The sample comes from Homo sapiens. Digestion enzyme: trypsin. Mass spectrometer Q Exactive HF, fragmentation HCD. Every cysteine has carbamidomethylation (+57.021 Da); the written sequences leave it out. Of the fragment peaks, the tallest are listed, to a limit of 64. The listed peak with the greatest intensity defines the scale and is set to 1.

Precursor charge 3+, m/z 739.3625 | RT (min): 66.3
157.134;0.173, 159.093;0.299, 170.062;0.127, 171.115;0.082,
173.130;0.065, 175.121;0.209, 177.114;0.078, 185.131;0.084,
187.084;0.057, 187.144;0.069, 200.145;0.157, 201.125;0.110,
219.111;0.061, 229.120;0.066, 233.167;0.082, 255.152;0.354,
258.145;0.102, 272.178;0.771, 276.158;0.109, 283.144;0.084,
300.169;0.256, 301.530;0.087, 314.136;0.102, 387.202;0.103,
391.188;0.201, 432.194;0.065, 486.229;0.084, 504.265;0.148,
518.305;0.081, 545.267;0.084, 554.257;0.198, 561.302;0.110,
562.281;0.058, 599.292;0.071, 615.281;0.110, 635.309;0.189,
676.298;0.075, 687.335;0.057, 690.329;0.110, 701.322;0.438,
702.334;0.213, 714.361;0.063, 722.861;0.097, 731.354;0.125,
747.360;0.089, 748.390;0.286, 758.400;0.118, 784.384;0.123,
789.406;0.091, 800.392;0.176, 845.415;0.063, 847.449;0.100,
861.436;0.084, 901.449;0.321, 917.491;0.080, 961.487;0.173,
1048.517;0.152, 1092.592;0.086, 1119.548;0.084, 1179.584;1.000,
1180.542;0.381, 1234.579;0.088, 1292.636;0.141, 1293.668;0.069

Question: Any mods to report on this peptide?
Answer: Modifications to report: none.

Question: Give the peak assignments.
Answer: 175.121 (y(1)); 391.188 (y(3)); 554.257 (y(4)); 701.322 (y(5)); 800.392 (y(6)); 901.449 (y(7)); 1048.517 (y(8)); 1119.548 (y(9)); 1234.579 (y(10)); 185.131 (b(2)); 486.229 (b(5)); 599.292 (b(6)); 784.384 (b(8)); 157.134 (a(2)); 314.136 (internal PTD)

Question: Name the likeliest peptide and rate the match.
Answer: ALDEGIANPTDAFTVFYSER (0.99)

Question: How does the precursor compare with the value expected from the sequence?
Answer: The theoretical m/z is 739.3551, which gives an error of +10.1 ppm.